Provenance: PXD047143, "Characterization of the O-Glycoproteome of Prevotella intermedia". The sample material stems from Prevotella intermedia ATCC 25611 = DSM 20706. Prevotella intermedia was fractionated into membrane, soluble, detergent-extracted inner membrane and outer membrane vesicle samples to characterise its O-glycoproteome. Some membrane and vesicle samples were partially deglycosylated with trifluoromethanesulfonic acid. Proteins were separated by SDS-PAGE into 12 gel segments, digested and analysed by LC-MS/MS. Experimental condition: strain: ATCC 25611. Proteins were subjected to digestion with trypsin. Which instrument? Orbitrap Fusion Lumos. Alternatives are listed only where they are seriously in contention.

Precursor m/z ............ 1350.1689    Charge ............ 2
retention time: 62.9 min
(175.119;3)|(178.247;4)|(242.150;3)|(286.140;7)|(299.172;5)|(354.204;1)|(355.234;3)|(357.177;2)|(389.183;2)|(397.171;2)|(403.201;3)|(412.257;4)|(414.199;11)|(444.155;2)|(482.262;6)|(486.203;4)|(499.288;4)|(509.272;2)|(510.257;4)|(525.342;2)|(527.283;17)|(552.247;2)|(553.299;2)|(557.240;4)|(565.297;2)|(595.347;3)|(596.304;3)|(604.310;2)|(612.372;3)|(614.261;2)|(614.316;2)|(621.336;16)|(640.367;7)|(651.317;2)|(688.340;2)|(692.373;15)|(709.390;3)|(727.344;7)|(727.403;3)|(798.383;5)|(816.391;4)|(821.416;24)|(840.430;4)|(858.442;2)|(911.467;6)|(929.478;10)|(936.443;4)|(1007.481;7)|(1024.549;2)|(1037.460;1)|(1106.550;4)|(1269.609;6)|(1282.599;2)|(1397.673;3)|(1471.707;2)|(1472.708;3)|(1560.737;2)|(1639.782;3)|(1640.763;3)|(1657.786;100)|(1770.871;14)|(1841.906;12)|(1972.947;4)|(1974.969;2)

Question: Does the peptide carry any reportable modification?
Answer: No reportable modification.

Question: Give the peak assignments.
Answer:
mz,ion
175.12,y1
621.34,y5
692.37,y6
821.42,y7
936.44,y8
1007.48,y9
1106.55,y10
1269.61,y11
1397.67,y12
1560.74,y13
1657.79,y14
1770.87,y15
1841.91,y16
1972.95,y17
286.14,b3
414.20,b4
527.28,b5
640.37,b6
727.40,b7
858.44,b8
929.48,b9
604.31,y5-NH3
1639.78,y14-H2O
1640.76,y14-NH3
397.17,b4-NH3
509.27,b5-H2O
510.26,b5-NH3
709.39,b7-H2O
840.43,b8-H2O
911.47,b9-H2O
1024.55,b10-H2O
499.29,a5
612.37,a6
242.15,LQ internal
299.17,GLQ internal
355.23,LQL internal
389.18,PYQ internal
403.20,LSMA internal
412.26,GLQL internal
552.25,PYQY internal
651.32,PYQYV internal

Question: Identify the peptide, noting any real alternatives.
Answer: {"DGLQLLSMAIPYQYVADEAPSYVR": "confident"}

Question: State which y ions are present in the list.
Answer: y1, y5, y6, y7, y8, y9, y10, y11, y12, y13, y14, y15, y16 and y17.

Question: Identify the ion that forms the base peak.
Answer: You are looking at y14 at m/z 1657.786, which corresponds to the last 14 residues (PYQYVADEAPSYVR), charge 1+.

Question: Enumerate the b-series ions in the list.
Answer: b3, b4, b5, b6, b7, b8 and b9.